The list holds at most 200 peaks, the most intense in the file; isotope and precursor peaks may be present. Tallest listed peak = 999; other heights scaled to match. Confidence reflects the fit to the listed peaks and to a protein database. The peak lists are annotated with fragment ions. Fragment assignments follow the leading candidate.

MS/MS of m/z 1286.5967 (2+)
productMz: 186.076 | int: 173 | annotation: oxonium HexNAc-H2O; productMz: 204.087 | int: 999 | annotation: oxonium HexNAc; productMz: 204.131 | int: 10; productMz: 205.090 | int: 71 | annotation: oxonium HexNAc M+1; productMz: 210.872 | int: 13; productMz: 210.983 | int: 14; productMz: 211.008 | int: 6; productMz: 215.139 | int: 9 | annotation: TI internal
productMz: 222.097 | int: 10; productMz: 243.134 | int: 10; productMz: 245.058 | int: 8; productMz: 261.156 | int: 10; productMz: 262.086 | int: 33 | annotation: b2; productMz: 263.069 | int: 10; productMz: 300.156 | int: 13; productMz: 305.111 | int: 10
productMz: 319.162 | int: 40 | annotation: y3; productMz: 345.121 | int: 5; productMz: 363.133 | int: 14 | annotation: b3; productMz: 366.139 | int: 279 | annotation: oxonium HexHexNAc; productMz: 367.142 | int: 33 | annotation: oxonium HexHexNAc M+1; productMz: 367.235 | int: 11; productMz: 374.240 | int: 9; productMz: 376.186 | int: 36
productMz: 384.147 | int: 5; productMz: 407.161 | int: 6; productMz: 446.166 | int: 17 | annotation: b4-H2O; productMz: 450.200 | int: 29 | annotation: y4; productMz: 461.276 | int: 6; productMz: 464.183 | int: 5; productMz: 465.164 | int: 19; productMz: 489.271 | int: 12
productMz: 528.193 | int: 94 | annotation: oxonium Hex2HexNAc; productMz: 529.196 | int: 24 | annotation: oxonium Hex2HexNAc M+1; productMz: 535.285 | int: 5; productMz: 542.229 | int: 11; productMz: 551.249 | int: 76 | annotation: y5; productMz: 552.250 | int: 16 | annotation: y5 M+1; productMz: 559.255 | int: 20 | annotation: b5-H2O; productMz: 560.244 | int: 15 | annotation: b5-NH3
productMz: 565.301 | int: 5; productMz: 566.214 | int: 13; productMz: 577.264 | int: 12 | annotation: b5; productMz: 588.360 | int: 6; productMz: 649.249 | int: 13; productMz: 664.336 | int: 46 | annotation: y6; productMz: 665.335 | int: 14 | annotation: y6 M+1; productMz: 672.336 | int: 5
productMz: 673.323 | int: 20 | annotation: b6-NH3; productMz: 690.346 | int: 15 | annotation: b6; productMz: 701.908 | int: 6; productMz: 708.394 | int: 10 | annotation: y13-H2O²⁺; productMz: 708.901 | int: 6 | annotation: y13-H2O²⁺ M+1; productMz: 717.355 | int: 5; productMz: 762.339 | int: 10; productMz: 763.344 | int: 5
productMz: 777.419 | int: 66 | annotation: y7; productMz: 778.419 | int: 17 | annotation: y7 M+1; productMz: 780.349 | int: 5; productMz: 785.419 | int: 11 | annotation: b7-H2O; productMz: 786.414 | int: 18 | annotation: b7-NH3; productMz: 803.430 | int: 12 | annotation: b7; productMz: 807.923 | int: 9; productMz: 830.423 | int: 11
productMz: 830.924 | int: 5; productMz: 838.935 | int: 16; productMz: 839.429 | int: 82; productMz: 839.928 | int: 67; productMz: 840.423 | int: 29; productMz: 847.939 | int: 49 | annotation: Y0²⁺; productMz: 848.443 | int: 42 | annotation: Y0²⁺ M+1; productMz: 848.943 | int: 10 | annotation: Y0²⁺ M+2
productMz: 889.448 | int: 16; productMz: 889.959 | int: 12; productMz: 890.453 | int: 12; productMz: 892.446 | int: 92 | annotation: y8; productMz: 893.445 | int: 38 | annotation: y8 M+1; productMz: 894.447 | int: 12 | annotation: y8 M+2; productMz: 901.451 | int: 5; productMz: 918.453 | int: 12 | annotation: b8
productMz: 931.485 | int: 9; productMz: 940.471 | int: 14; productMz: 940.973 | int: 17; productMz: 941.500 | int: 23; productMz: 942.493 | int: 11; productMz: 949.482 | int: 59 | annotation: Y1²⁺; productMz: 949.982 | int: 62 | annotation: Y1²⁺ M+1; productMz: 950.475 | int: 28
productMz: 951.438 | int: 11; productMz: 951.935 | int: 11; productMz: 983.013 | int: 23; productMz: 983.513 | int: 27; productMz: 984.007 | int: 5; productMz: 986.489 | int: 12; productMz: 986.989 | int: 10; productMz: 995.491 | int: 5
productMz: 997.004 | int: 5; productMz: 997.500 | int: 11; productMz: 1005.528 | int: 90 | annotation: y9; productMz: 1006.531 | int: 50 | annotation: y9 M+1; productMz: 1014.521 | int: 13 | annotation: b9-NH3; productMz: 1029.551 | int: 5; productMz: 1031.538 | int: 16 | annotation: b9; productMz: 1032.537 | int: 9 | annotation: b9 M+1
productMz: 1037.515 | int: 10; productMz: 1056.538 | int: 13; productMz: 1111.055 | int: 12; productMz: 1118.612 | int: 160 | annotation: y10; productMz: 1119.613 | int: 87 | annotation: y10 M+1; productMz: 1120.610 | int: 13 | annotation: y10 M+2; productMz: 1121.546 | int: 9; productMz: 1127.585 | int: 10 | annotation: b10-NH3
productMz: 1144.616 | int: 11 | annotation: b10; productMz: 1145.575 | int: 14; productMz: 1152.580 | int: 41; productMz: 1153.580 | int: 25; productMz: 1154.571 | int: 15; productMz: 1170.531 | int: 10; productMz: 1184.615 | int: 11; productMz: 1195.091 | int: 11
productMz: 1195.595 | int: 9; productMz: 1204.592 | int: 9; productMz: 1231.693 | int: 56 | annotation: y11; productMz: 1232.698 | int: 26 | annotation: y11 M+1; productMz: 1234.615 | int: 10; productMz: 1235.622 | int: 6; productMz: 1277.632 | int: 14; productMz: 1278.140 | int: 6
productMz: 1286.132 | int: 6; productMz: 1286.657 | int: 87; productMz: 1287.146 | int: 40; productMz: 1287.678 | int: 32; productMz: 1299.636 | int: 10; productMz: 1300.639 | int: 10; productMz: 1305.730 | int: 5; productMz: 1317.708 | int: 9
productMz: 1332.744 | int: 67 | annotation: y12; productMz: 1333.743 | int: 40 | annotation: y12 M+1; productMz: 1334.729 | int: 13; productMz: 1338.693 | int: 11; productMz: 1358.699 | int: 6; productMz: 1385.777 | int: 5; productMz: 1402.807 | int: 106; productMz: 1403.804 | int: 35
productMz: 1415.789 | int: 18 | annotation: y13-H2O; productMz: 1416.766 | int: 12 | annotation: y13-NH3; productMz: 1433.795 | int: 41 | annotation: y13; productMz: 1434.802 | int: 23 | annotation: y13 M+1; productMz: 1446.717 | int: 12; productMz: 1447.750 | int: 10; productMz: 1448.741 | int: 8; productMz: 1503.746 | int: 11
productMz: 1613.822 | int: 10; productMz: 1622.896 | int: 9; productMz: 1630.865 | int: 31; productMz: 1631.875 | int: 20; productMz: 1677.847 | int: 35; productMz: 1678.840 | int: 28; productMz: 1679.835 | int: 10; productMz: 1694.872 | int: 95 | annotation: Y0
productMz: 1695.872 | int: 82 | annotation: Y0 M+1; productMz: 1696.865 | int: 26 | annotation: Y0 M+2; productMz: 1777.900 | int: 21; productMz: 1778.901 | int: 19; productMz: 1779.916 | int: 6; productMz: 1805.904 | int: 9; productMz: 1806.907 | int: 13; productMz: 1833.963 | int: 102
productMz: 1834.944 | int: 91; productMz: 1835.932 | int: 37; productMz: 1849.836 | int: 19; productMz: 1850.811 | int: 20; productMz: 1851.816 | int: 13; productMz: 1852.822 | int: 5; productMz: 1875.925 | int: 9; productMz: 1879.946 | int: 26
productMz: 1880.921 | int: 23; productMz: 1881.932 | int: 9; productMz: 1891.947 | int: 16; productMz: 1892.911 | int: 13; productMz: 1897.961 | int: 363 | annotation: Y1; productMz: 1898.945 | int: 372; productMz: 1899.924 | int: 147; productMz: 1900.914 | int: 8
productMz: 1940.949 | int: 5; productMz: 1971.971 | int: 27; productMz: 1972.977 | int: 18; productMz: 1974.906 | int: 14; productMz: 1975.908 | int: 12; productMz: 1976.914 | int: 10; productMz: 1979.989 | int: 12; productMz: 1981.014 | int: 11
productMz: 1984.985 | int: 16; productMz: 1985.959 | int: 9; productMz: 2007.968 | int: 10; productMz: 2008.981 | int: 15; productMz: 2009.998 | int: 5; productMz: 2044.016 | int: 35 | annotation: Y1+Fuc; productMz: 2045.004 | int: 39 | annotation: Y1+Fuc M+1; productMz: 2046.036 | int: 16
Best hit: M[Oxidation]N[Glycan:HexNAc2Hex2Fuc1]TTILLDIITMGDK isolated at M+1 (prob. 90%)
Elemental formula: C106H183N19O49S2
Calculated monoisotopic mass: 2570.1853 Da
Share of listed intensity explained: 59%
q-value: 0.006
Neutral mass: 2571.179 Da (M+1 peak)
Stretches of unproven order: M1-N2, G13-K15

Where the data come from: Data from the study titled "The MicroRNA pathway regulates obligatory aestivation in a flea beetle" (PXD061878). The sample comes from Psylliodes chrysocephalus. The sample: material: whole body, adult females (pool of 4). The peptides come from proteins digested with trypsin. The measurements used Q Exactive as the mass spectrometer and HCD for fragmentation.